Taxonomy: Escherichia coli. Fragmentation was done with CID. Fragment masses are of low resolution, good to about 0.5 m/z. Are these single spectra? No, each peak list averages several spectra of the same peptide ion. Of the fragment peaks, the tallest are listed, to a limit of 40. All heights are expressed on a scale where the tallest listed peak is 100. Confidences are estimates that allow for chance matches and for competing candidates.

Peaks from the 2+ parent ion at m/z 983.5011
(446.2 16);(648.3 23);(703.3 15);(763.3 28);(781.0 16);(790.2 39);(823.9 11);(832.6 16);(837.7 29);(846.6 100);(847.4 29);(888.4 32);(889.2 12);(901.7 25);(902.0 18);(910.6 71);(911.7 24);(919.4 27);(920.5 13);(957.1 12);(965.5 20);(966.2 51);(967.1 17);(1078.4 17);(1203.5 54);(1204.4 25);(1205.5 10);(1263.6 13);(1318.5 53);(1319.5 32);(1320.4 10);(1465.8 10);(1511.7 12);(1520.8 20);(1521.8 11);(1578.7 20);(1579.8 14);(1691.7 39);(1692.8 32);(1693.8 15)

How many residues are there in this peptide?
17 amino acid residues.

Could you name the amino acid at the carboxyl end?
Q, glutamine.

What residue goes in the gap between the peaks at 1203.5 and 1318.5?
Between the peaks lies a gap of 115.0, matching aspartate (D), for which the residue mass is 115.0.

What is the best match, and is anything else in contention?
KAMDEQGKSLDDFLIKQ
Certainty: very high
Could also be: none

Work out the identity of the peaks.
846.6,b15²⁺
910.6,b16²⁺ or y16-H2O²⁺
1203.5,b11
1318.5,b12
1691.7,b15
1319.5,b12 isotope
1692.8,b15 isotope
888.4,b8
763.3,y6
919.4,y16²⁺
1204.4,b11 isotope
648.3,y5
1578.7,b14
1520.8,y13
1078.4,y9
446.2,b4
703.3,b6
1579.8,b14 isotope
1263.6,y11
1521.8,y13 isotope

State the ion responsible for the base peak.
m/z 846.6 represents b15²⁺, namely the first 15 residues (KAMDEQGKSLDDFLI), charge 2+.